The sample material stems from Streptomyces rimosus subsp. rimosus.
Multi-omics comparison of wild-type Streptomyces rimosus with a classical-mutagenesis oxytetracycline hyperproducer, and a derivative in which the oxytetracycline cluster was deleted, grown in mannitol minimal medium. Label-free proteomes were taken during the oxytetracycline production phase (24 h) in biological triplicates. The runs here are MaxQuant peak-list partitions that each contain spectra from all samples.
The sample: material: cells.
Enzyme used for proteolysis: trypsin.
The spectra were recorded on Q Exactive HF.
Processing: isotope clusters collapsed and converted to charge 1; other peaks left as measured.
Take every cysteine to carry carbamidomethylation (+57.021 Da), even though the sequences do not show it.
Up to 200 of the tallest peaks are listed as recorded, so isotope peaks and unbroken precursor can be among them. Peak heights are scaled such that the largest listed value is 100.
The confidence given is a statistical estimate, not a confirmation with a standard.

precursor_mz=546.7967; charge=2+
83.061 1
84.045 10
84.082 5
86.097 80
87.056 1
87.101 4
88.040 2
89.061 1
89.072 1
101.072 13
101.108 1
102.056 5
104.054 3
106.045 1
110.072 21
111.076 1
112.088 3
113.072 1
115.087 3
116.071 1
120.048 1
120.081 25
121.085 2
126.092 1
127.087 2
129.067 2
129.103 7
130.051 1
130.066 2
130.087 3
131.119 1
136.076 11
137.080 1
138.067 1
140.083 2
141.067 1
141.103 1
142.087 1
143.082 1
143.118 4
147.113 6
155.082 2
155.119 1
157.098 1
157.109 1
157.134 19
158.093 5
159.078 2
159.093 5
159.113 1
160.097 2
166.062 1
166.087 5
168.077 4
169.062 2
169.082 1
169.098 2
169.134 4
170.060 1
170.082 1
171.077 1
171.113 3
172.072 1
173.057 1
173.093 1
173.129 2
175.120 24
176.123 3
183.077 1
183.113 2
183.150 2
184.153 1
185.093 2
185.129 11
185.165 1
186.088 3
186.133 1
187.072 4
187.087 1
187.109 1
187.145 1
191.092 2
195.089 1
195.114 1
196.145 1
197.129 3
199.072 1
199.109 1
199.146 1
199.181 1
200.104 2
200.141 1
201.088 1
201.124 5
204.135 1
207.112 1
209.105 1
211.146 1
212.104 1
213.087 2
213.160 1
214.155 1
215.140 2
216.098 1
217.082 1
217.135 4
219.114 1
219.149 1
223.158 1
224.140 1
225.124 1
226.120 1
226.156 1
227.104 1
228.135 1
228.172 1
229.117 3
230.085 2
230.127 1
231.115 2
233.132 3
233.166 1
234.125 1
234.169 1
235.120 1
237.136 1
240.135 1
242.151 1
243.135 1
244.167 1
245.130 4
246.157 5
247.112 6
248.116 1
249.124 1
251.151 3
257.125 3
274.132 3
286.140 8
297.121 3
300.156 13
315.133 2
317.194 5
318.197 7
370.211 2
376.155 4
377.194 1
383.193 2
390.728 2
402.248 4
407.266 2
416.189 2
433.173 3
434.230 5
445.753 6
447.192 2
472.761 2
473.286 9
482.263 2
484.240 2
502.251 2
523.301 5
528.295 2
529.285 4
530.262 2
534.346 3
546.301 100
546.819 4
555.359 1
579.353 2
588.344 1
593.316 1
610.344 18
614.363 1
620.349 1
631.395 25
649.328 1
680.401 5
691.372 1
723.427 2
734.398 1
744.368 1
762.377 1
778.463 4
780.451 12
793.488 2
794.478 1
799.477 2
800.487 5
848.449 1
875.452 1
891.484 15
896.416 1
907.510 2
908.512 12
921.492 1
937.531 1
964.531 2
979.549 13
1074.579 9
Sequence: QGEFPFIVR (very high)
Elemental formula: C52H77N13O13
Theoretical neutral mass: 1091.5764 Da
Precursor error: +2.3 ppm
Explained intensity: 29%
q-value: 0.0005
Precursor neutral mass: 1091.579 Da
Residues whose order the peaks leave open: F6-V8
Fragment annotation: 86.097 [immonium L/I], 631.395 [y5], 120.081 [immonium F], 175.120 [y1], 101.072 [a1], 84.045 [immonium E-H2O], 102.056 [immonium E], 158.093 [a2], 778.463 [y6], 168.077 [b2-H2O], 87.101 [immonium L/I isotope], 176.123 [y1 isotope], 112.088 [immonium R-NH3], 186.088 [b2], 534.346 [y4], 297.121 [b3-H2O], 964.531 [y8], 907.510 [y7], 121.085 [immonium F isotope], 315.133 [b3], 169.062 [b2-NH3], 614.363 [y5-NH3], 157.109 [y1-H2O], 169.082 [b2-H2O isotope]